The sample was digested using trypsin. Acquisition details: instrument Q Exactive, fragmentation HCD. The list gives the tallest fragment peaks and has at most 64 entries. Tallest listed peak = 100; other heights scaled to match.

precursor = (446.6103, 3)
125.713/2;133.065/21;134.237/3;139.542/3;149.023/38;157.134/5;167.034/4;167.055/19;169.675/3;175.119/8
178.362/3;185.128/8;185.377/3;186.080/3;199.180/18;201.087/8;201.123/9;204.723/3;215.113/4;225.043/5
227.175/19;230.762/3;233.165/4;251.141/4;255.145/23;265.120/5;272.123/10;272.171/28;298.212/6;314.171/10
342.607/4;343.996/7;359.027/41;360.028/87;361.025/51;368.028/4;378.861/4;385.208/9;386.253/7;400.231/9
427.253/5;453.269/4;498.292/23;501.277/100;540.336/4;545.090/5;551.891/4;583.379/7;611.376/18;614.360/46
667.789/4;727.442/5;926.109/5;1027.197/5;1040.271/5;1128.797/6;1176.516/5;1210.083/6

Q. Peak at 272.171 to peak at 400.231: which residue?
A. The interval measures 128.060 and matches glutamine (Q), residue mass 128.059.

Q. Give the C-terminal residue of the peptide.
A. Arginine (R).

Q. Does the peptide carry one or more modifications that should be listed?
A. No modification to report.

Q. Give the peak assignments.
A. 175.12 (y(1)) | 272.17 (y(2)) | 400.23 (y(3)) | 501.28 (y(4)) | 251.14 (y(4)^2) | 614.36 (y(5)) | 727.44 (y(6)) | 227.18 (b(2)) | 540.34 (b(5)) | 611.38 (b(6)) | 255.15 (y(2)-17) | 199.18 (a(2)) | 583.38 (a(6)) | 272.12 (int(AEA)) | 298.21 (int(LLA)) | 314.17 (int(LAE)) | 385.21 (int(LAEA)) | 427.25 (int(LLAE))

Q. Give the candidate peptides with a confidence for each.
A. ILLAEALITQPR [firm, 99%]

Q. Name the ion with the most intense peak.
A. For m/z 501.277, the assignment is y(4): the last 4 residues (TQPR), charge 1+.

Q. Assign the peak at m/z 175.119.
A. The peak at m/z 175.119 is the ion y(1), which here means the last residue (R), charge 1+.